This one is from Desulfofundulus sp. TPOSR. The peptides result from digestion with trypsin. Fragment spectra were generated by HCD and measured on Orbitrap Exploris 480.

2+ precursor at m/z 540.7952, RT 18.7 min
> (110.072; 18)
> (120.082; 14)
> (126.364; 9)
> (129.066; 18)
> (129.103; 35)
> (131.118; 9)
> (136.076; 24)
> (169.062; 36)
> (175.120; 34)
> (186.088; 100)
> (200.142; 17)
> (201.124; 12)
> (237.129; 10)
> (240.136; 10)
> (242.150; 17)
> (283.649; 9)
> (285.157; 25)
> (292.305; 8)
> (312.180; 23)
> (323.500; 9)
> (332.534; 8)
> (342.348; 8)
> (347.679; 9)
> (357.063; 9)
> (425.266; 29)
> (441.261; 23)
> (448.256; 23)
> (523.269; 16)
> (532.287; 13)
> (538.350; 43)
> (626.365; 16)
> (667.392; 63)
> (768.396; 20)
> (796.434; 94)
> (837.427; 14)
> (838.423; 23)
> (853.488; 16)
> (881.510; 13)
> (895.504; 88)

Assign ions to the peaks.
175.120 (y1), 312.180 (y2), 425.266 (y3), 538.350 (y4), 667.392 (y5), 796.434 (y6), 895.504 (y7), 448.256 (y7^2), 186.088 (b2), 285.157 (b3), 169.062 (b2-17), 532.287 (prec-17^2), 110.072 (imm(H))

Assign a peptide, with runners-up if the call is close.
1. GQVEEILHR	99%

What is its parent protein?
ATP-binding cassette domain-containing protein (GFC01_06505, A0A6N7IPS9, Desulfofundulus thermobenzoicus), residues 411 to 419.

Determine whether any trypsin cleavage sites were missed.
None.

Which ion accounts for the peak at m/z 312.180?
At m/z 312.180: y2, corresponding to the last 2 residues (HR), charge 1+.

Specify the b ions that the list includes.
b2 and b3.